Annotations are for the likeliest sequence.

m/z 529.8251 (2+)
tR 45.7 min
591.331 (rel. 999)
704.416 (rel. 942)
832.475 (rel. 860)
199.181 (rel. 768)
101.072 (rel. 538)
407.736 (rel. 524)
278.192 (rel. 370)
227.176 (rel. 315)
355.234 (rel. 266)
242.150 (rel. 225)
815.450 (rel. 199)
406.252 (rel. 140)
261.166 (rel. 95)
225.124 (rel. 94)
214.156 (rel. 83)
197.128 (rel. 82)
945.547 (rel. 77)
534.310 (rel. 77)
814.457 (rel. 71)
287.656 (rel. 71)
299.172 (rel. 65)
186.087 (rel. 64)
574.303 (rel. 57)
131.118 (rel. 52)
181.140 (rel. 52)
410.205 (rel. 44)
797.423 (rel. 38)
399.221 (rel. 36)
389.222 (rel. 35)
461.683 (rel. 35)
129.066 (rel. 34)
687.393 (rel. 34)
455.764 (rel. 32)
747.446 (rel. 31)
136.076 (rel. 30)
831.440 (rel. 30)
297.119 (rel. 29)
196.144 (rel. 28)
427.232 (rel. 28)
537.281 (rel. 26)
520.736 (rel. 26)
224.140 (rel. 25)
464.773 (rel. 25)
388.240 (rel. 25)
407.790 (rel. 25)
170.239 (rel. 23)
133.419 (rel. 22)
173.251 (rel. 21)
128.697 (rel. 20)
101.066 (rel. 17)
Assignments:
m/z 181.14: y1+ +R[Label:13C(6)]
m/z 278.19: y2+ +P
m/z 406.25: y3+ +Q
m/z 534.31: y4+ +Q
m/z 591.33: y5+ +G
m/z 704.42: y6+ +L
m/z 832.48: y7+ +Q
m/z 227.18: b2+ +LL
m/z 355.23: b3+ +Q
m/z 261.17: y2-NH3+
m/z 388.24: y3-H2O+
m/z 389.22: y3-NH3+
m/z 574.30: y5-NH3+
m/z 287.66: y5-NH3++
m/z 687.39: y6-NH3+
m/z 815.45: y7-NH3+
m/z 464.77: y8-NH3++
m/z 199.18: a2+
m/z 186.09: internal GQ
m/z 214.16: internal LQ-CO
m/z 242.15: internal LQ
m/z 299.17: internal QLG
m/z 427.23: internal QLGQ
m/z 101.07: imm. Q
Ranking:
#1 LLQLGQQPR[Label:13C(6)]	99%
Modified residues: a heavy SILAC label on R9 | Error: +1.6 ppm | Intensity explained: 81% | Backbone bonds with an ion: 7 of 8 | Source protein: Plakophilin-3 (PKP3, Q9Y446) | Protein positions: 54-62 | Neutral mass: 1057.636 Da

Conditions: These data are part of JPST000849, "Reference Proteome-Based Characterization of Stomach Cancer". Species of origin: Homo sapiens. Experimental condition: strain: MKN-45; material: cells; health: stomach cancer; fraction: fraction 7. Proteolysis: trypsin. MS instrument: Q Exactive | fragmentation: HCD.